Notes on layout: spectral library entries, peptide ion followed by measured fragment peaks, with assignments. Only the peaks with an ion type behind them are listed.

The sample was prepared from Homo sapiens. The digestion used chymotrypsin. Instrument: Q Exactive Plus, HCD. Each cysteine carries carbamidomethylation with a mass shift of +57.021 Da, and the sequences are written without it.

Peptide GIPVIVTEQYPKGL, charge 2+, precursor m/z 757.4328
101.071 [5] [immonium Q]
102.055 [5] [immonium E]
136.075 [24] [immonium Y]
143.118 [30] [a2+]
169.133 [80] [internal-PV-CO]
171.113 [11] [b2+]
173.128 [5] [internal-VT-CO]
183.149 [8] [internal-IP-CO]
185.165 [6] [internal-VI-CO]
197.128 [100] [internal-PV]
201.123 [9] [internal-VT]
211.143 [11] [internal-IP]
213.159 [6] [internal-VI]
226.154 [43] [internal-PK]
268.165 [16] [b3+]
310.211 [52] [internal-IPV]
317.217 [10] [y3+]
359.155 [4] [internal-TEQ]
367.234 [17] [b4+]
389.217 [4] [internal-YPK]
409.280 [16] [internal-PVIV]
414.270 [67] [y4+]
480.317 [6] [b5+]
577.333 [18] [y5+]
672.383 [27] [y12++]
705.392 [9] [y6+]
834.437 [11] [y7+]
935.481 [46] [y8+]
1034.551 [50] [y9+]
1147.635 [58] [y10+]
1246.708 [11] [y11+]
1343.762 [14] [y12+]
Assignment confidence: 0.99

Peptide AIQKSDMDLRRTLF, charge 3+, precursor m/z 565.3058
101.071 [15] [immonium Q]
120.081 [7] [immonium F]
157.133 [62] [a2+]
166.086 [5] [y1+]
185.128 [16] [b2+]
242.149 [3] [internal-IQ]
257.160 [2] [internal-QK]
313.186 [5] [b3+]
403.255 [100] [y6++]
503.933 [2] [y12+++]
504.268 [3] [y12+++ M+1]
526.289 [21] [y8++]
536.320 [2] [y4+]
541.628 [5] [y13+++]
559.632 [2] [precursor-NH3+++]
559.969 [3] [precursor-NH3+++ M+1]
583.799 [4] [y9++]
627.319 [34] [y10++]
643.341 [2] [b6+]
691.366 [51] [y11++]
746.390 [14] [y12-H2O++]
746.884 [37] [y12-NH3++]
755.395 [59] [y12++]
788.476 [1] [y6-NH3+]
805.504 [4] [y6+]
811.939 [2] [y13++]
812.438 [2] [y13++ M+1]
889.409 [7] [b8+]
1236.595 [1] [y10-NH3+]
Assignment confidence: 0.99